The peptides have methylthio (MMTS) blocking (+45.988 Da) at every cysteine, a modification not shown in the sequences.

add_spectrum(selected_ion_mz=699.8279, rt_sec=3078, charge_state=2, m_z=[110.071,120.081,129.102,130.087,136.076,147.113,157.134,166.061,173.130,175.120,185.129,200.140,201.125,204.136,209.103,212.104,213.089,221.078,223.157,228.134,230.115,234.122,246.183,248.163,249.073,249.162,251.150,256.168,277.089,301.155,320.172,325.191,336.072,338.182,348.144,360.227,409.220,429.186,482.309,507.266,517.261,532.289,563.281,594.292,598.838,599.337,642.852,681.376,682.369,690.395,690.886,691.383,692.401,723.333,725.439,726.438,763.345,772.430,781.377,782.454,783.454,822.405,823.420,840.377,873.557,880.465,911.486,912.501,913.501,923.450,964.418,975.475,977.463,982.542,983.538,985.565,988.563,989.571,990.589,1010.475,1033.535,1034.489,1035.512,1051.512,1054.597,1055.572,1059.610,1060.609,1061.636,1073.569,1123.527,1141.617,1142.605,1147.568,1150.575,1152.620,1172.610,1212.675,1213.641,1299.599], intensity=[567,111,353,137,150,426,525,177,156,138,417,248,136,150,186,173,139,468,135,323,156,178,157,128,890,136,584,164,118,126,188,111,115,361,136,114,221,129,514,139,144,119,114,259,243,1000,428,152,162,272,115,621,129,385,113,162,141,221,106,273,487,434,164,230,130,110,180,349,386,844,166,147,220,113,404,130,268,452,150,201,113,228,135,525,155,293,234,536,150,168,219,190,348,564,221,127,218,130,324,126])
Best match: VCVQTVESGAMTK (very strong)
Theoretical neutral mass: 1397.6353 Da
Mass error: +4.3 ppm
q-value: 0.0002
Order taken from the database: G9-M11
Identified fragments: y1-H2O = 129.102, y1-NH3 = 130.087, y1 = 147.113, a2 = 221.078, y2 = 248.163, b2 = 249.073, b3 = 348.144, y5 = 507.266, y10-H2O++ = 517.261, y6 = 594.292, y7 = 723.333, y8 = 822.405, y9 = 923.450, y10-NH3 = 1034.489, y10 = 1051.512, y11 = 1150.575, y12 = 1299.599

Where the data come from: Sample from Rattus norvegicus. Conditions of this sample: strain: BXH6 recombinant inbred; material: liver; genotype: wild type. The proteins underwent trypsin digestion. Fragmentation was carried out by HCD, with Orbitrap Exploris 480 as the instrument.